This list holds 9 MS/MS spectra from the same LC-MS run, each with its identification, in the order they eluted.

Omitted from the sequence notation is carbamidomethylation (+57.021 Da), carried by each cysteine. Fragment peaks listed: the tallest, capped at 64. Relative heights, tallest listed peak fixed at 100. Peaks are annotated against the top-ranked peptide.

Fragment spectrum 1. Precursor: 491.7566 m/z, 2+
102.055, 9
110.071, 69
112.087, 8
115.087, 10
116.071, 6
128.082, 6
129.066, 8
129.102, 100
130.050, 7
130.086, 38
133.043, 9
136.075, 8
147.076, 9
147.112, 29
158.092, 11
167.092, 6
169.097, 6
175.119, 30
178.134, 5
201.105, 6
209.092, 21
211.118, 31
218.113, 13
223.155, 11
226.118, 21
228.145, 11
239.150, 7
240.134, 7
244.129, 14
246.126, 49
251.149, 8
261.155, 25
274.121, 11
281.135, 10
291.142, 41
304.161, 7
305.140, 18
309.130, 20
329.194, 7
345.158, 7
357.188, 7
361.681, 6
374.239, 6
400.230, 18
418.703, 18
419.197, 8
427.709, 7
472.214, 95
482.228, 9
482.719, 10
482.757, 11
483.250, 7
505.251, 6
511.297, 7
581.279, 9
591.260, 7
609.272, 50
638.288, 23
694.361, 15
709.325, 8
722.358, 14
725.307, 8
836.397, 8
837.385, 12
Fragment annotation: y1 = 147.112 | y2 = 261.155 | y3 = 374.239 | y4 = 511.297 | b2 = 228.145 | b3 = 357.188 | b4 = 472.214 | b5 = 609.272 | b5²⁺ = 305.140 | b6 = 722.358 | b6²⁺ = 361.681 | b7 = 836.397 | b7²⁺ = 418.703 | y1-H2O = 129.102 | y1-NH3 = 130.086 | y2-NH3 = 244.129 | b2-NH3 = 211.118 | b5-H2O = 591.260 | a3 = 329.194 | a5 = 581.279 | a6 = 694.361 | int HL-CO = 223.155 | int HL = 251.149 | imm E = 102.055 | imm H = 110.071 | imm R-NH3 = 112.087
Proposed peptide: AREDHLNK [0.99]
Chemical formula: C40H67N15O14
Species: Brugia malayi

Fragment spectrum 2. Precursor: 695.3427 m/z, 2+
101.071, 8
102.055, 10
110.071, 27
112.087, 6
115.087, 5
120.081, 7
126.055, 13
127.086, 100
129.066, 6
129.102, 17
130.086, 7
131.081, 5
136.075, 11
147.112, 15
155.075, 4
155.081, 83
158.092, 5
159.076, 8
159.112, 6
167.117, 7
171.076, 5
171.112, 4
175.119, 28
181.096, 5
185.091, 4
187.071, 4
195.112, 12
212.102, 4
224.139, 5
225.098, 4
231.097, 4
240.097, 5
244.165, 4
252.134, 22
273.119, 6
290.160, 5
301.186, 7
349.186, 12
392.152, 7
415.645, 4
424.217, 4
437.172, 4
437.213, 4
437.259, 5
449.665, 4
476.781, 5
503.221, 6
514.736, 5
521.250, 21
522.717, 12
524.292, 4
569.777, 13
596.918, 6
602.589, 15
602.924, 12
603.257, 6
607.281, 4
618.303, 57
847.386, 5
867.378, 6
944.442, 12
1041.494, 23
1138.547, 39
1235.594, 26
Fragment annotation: y1 = 175.119 | y7 = 847.386 | y8 = 944.442 | y9 = 1041.494 | y9²⁺ = 521.250 | y10 = 1138.547 | y10²⁺ = 569.777 | y11 = 1235.594 | y11²⁺ = 618.303 | b2 = 155.081 | b3 = 252.134 | b4 = 349.186 | y1-NH3 = 158.092 | y2-NH3 = 273.119 | a2 = 127.086 | a3 = 224.139 | int AD-CO = 159.076 | int PP-CO = 167.117 | int AD = 187.071 | int PP = 195.112 | int PPTQ = 424.217 | imm Q = 101.071 | imm E = 102.055 | imm R-NH3 = 112.087
Proposed peptide: GPPPPPTQQEADR [0.99]
Chemical formula: C59H92N18O21
Species: Brugia malayi

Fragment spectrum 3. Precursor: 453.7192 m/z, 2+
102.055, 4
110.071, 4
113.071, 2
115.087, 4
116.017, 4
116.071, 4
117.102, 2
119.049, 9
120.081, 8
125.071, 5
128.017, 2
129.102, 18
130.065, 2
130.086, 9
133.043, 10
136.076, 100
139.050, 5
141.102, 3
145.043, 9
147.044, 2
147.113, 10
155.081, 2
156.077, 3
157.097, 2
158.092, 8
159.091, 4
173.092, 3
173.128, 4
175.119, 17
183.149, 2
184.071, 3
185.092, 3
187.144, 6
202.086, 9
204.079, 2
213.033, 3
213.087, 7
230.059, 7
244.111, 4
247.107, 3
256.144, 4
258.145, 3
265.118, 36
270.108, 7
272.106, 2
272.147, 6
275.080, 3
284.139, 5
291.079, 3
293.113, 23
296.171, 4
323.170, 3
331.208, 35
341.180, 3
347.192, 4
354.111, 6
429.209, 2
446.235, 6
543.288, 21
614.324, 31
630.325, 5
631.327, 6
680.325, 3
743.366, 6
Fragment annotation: y1 = 175.119 | y3 = 331.208 | y4 = 446.235 | y5 = 543.288 | y5²⁺ = 272.147 | y6 = 614.324 | y7 = 743.366 | b2 = 293.113 | y1-NH3 = 158.092 | y4-NH3 = 429.209 | a2 = 265.118 | int GV-CO = 129.102 | int GV = 157.097 | int PD-CO = 185.092 | int PD = 213.087 | int PDG = 270.108 | imm E = 102.055 | imm Y = 136.076
Proposed peptide: YEAPDGVR [0.99]
Chemical formula: C39H59N11O14
Species: Brugia malayi

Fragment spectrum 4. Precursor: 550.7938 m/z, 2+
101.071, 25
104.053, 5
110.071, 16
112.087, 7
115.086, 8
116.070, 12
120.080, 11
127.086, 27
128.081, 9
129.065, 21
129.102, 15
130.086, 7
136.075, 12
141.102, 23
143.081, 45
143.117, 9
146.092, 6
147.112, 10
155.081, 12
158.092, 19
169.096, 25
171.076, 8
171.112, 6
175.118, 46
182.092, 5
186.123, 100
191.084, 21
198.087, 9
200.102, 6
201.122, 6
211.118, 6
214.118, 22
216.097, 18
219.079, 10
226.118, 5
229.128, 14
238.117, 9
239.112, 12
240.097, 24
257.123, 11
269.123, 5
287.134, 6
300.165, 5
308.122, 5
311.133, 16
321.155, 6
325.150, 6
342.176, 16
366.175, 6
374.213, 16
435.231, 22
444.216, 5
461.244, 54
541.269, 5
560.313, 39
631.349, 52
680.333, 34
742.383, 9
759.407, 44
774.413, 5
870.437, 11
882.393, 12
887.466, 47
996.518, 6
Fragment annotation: y1 = 175.118 | y4 = 374.213 | y5 = 461.244 | y6 = 560.313 | y7 = 631.349 | y8 = 759.407 | y9 = 887.466 | b2 = 214.118 | b3 = 342.176 | b5 = 541.269 | y1-NH3 = 158.092 | y2-NH3 = 229.128 | y3-NH3 = 300.165 | y5-NH3 = 444.216 | y8-NH3 = 742.383 | y9-NH3 = 870.437 | y9-H2O²⁺ = 435.231 | b3-NH3 = 325.150 | a2 = 186.123 | int AA-CO = 115.086 | int GA = 129.065 | int AA = 143.081 | int AV-CO = 143.117 | int AV = 171.112 | int SGA-H2O = 198.087 | int QA = 200.102 | int SGA = 216.097 | int QQ = 257.123 | int SGAA = 287.134 | imm Q = 101.071 | imm R-NH3 = 112.087
Proposed peptide: NVQQAVSGAAR [0.99]
Chemical formula: C44H77N17O16
Species: Brugia malayi

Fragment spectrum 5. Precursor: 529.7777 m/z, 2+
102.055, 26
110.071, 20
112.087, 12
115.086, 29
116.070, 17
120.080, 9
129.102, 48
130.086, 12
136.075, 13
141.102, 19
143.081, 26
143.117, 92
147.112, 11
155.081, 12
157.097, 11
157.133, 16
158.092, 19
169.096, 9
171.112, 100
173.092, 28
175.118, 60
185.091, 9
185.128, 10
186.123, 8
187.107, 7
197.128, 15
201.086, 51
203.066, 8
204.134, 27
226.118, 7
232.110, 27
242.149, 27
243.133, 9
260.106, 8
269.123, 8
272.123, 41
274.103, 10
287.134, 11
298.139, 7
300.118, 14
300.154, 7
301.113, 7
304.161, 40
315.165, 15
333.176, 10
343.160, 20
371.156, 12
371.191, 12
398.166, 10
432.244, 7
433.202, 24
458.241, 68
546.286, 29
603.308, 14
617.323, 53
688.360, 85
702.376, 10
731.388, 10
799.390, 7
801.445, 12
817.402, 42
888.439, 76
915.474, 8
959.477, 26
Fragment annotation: y1 = 175.118 | y2 = 304.161 | y3 = 433.202 | y4 = 546.286 | y5 = 617.323 | y6 = 688.360 | y7 = 817.402 | y8 = 888.439 | y9 = 959.477 | b2 = 171.112 | b3 = 242.149 | b4 = 371.191 | y1-NH3 = 158.092 | y2-NH3 = 287.134 | y7-H2O = 799.390 | a2 = 143.117 | int AA-CO = 115.086 | int AA = 143.081 | int AI-CO = 157.133 | int AE-CO = 173.092 | int AI = 185.128 | int AE = 201.086 | int IE = 243.133 | int AAE = 272.123 | int AAEA = 343.160 | imm E = 102.055 | imm R-NH3 = 112.087
Proposed peptide: VAAEAAIEER [0.99]
Chemical formula: C44H75N13O17

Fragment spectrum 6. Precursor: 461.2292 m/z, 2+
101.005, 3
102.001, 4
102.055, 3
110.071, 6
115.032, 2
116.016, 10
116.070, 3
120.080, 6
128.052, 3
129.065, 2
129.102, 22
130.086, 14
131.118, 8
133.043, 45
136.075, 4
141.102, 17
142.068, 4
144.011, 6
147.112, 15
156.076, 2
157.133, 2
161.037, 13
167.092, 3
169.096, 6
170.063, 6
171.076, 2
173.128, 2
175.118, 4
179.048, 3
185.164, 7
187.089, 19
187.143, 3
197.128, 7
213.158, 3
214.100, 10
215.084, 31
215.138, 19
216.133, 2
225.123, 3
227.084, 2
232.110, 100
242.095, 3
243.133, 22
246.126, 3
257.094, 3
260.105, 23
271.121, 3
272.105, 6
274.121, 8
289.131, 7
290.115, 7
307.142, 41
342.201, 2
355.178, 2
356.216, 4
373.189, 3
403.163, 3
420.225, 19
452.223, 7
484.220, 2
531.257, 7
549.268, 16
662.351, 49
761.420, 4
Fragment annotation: y1 = 147.112 | y2 = 307.142 | y3 = 420.225 | y4 = 549.268 | y5 = 662.351 | y6 = 761.420 | b2 = 260.105 | b3 = 373.189 | y1-H2O = 129.102 | y1-NH3 = 130.086 | y2-H2O = 289.131 | y2-NH3 = 290.115 | y4-H2O = 531.257 | b2-H2O = 242.095 | b3-H2O = 355.178 | b4-H2O = 484.220 | a1 = 133.043 | a2 = 232.110 | precursor-H2O²⁺ = 452.223 | int VI-CO = 185.164 | int VI = 213.158 | int IE-CO = 215.138 | int IE-H2O = 225.123 | int IE = 243.133 | int LC-CO = 246.126 | int LC = 274.121 | int VIE = 342.201 | int IEL = 356.216 | int ELC = 403.163 | imm E = 102.055
Proposed peptide: CVIELCK [0.99]
Chemical formula: C38H68N10O12S2

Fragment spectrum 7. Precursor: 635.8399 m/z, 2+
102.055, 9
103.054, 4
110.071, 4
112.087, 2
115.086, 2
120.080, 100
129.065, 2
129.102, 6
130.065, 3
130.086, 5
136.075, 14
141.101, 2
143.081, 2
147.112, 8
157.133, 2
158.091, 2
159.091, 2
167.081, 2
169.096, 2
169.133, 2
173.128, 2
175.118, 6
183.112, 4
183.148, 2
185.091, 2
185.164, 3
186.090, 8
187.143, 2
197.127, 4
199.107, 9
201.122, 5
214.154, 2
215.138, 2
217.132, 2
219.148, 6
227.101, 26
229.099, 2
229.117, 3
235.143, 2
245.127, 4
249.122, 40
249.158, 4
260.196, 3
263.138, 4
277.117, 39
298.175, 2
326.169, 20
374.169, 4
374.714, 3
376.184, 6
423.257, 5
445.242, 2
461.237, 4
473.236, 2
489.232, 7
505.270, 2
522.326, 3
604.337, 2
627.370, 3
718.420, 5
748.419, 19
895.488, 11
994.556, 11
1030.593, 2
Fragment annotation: y1 = 147.112 | y2 = 260.196 | y3 = 423.257 | y4 = 522.326 | y6 = 748.419 | y6²⁺ = 374.714 | y7 = 895.488 | y8 = 994.556 | b2 = 277.117 | b3 = 376.184 | y1-H2O = 129.102 | y1-NH3 = 130.086 | a2 = 249.122 | int PE-CO = 199.107 | int EV-CO = 201.122 | int FP-CO = 217.132 | int PE = 227.101 | int EV = 229.117 | int VY-CO = 235.143 | int FP = 245.127 | int VY = 263.138 | int PEV = 326.169 | int FPE = 374.169 | int EVFP = 473.236 | int PEVY = 489.232 | imm E = 102.055 | imm F = 120.080 | imm Y = 136.075
Proposed peptide: FEVFPEVYIK [0.99]
Chemical formula: C64H91N11O16

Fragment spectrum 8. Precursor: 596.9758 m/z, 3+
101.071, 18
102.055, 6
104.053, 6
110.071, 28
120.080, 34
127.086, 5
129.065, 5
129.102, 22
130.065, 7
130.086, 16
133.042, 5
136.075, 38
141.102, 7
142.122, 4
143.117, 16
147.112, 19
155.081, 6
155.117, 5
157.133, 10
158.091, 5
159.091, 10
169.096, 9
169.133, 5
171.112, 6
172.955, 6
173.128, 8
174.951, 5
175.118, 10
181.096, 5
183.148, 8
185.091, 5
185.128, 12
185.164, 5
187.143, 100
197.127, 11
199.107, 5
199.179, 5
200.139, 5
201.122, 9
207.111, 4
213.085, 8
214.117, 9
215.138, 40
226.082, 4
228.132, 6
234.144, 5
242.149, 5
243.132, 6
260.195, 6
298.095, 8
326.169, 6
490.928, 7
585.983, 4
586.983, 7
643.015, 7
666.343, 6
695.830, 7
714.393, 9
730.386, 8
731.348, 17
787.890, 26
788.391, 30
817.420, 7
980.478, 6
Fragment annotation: y1 = 147.112 | y2 = 260.195 | y7 = 730.386 | y8 = 817.420 | y9 = 980.478 | y12²⁺ = 695.830 | y13²⁺ = 731.348 | y14²⁺ = 787.890 | b2 = 215.138 | y1-H2O = 129.102 | y1-NH3 = 130.086 | b2-H2O = 197.127 | a2 = 187.143 | int AG-CO = 101.071 | int AG = 129.065 | int PA-CO = 141.102 | int IA-CO = 157.133 | int PA = 169.096 | int SP = 185.091 | int IA = 185.128 | int CH = 298.095 | imm M = 104.053 | imm H = 110.071 | imm C(cam) = 133.042 | imm Y = 136.075 | y14²⁺ M+1 = 788.391
Proposed peptide: TLIAICHYSPAGNMLK [0.99]
Chemical formula: C79H129N21O22S2

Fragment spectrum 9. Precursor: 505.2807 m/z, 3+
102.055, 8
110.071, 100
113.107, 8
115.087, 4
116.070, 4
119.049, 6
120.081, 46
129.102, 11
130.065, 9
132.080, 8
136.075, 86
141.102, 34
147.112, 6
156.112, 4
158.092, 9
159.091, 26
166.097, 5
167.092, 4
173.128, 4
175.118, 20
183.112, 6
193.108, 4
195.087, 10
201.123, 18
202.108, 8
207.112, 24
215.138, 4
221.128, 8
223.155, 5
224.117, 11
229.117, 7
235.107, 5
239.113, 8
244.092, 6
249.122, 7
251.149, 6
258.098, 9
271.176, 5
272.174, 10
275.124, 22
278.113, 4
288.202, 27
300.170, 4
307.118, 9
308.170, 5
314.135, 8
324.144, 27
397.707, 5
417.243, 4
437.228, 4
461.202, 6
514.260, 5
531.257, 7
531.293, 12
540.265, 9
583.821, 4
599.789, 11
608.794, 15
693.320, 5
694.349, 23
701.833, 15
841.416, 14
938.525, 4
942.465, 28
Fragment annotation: y1 = 147.112 | y8 = 938.525 | y10²⁺ = 583.821 | b2 = 235.107 | y1-H2O = 129.102 | a2 = 207.112 | int GIH = 308.170 | imm E = 102.055 | imm H = 110.071 | imm Y = 136.075
Proposed peptide: AYLDLEEGIHLLK [0.90]
Chemical formula: C70H112N16O21

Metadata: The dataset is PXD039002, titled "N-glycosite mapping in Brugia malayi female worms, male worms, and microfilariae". The sample was prepared from Brugia malayi. Recorded for this sample: material: microfilariae; time: microfilariae; treatment: PNGase F deglycosylation in 18O water; extract: total tryptic peptides (no enrichment). Protein digestion was performed with trypsin. Precursors were fragmented using HCD; instrument: Q Exactive.